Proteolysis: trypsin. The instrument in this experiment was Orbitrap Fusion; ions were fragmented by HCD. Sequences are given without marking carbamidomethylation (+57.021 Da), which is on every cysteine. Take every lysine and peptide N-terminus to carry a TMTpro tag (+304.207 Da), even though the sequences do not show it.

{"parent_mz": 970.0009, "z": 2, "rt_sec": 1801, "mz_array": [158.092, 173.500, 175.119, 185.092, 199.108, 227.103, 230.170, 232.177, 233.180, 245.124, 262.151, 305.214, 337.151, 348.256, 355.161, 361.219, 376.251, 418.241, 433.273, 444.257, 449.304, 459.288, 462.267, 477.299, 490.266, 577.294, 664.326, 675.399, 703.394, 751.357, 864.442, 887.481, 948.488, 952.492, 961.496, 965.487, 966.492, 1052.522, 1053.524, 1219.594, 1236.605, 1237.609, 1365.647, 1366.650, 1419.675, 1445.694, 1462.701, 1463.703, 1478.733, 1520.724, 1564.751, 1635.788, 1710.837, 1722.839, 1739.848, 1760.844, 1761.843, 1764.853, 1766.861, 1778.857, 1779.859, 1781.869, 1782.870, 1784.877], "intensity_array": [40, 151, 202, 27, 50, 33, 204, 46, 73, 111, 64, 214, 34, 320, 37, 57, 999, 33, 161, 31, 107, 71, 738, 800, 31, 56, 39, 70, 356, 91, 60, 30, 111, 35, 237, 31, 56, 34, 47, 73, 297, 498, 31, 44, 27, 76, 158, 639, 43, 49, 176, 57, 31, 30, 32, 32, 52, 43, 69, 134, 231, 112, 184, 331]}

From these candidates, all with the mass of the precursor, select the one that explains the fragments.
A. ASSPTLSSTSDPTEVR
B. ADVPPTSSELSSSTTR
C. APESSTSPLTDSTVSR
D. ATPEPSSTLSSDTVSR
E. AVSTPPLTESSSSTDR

Choice D (ATPEPSSTLSSDTVSR). b and y ion matches: 3 for A, 3 for B, 7 for C, 17 for D and 3 for E.

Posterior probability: 99%
What each peak is:
* 175.119 = y1+ +R
* 262.151 = y2+ +S
* 361.219 = y3+ +V
* 462.267 = y4+ +T
* 577.294 = y5+ +D
* 664.326 = y6+ +S
* 751.357 = y7+ +S
* 864.442 = y8+ +L
* 965.487 = y9+ +T
* 1052.522 = y10+ +S
* 1236.605 = y12+ +PS
* 1365.647 = y13+ +E
* 1462.701 = y14+ +P
* 376.251 = b1+ +A
* 477.299 = b2+ +T
* 703.394 = b4+ +PE
* 887.481 = b6+ +PS
* 158.092 = y1-NH3+
* 245.124 = y2-NH3+
* 444.257 = y4-H2O+
* 459.288 = b2-H2O+
* 348.256 = a1+
* 449.304 = a2+
* 675.399 = a4+
* 961.496 = precursor-NH3++
* 185.092 = int(PS)
* 199.108 = int(TP)
* 227.103 = int(PE)
* 305.214 = tag ion
* 1366.650 = y13+ iso1